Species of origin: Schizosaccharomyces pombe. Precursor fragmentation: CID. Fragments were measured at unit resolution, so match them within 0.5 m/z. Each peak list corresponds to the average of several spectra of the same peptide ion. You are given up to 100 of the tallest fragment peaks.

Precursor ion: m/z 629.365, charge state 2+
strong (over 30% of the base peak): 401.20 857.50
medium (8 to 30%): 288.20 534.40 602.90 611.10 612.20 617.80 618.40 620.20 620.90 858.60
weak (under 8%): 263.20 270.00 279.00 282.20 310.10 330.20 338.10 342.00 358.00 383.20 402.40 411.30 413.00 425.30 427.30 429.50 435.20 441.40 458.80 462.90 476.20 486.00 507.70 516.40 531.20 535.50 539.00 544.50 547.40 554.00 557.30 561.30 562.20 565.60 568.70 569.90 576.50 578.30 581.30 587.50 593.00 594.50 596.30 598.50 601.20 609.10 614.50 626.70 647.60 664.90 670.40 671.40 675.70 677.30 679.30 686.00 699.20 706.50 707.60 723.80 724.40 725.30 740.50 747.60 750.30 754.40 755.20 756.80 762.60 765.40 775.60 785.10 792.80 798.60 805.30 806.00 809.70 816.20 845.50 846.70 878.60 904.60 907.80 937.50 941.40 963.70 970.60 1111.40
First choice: LSSLIPNLC[+57.0215]LK
Conf.: 55%
Close rivals: LSSLPINLC[+57.0215]LK - 20%
Ion assignments, assuming the first:
m/z 288.20: b3
m/z 383.20: b4-H2O
m/z 401.20: b4
m/z 402.40: b4 iso1
m/z 611.10: b6
m/z 612.20: b6 iso1
m/z 620.20: prec-H2O²⁺
m/z 725.30: b7
m/z 857.50: y7
m/z 858.60: y7 iso1